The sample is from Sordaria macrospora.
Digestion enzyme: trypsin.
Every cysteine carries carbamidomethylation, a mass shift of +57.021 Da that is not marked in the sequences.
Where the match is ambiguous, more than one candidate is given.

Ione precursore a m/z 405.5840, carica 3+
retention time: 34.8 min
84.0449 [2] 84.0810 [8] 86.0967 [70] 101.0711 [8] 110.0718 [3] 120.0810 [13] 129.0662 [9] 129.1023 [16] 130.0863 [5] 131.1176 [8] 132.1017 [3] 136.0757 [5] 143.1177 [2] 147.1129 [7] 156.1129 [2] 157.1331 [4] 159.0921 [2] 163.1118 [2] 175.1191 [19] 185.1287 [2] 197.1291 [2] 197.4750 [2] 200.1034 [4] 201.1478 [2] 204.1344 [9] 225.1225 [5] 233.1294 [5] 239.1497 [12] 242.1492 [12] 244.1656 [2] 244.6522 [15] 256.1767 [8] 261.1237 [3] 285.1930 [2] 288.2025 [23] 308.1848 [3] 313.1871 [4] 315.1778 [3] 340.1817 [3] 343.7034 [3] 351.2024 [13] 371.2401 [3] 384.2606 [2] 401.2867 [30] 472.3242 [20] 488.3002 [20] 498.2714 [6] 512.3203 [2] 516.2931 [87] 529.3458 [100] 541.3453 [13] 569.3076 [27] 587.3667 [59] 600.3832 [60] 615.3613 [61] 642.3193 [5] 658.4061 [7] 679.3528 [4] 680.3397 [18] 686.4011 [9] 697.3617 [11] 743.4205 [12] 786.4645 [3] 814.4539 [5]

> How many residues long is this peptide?
Peptide length = 11 residues.

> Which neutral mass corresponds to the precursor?
Taking the proton mass 1.00728 off the m/z and then multiplying by 3 gives 1213.730 Da.

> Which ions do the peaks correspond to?
175.12 y(1), 288.20 y(2), 401.29 y(3), 201.15 y(3)²⁺, 472.32 y(4), 529.35 y(5), 600.38 y(6), 256.18 b(2), 516.29 b(4), 615.36 b(5), 308.18 b(5)²⁺, 686.40 b(6), 343.70 b(6)²⁺, 743.42 b(7), 814.45 b(8), 384.26 y(3)-NH3, 512.32 y(5)-NH3, 239.15 b(2)-NH3, 120.08 b(2)-NH3²⁺, 488.30 a(4), 587.37 a(5), 658.41 a(6), 786.46 a(8), 101.07 int AG-CO, 129.07 int AG, 157.13 int AI-CO, 185.13 int AI, 200.10 int AGA, 233.13 int PY-CO, 261.12 int PY, 86.10 imm(L/I), 136.08 imm(Y)

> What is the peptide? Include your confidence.
VRPYVAGAILR (secure)
Further peaks fit a co-eluting peptide: IQAFFGK [z=2] - 147.11 y(1), 204.13 y(2), 242.15 b(2), 313.19 b(3), 351.20 y(3), 498.27 y(4), 569.31 y(5)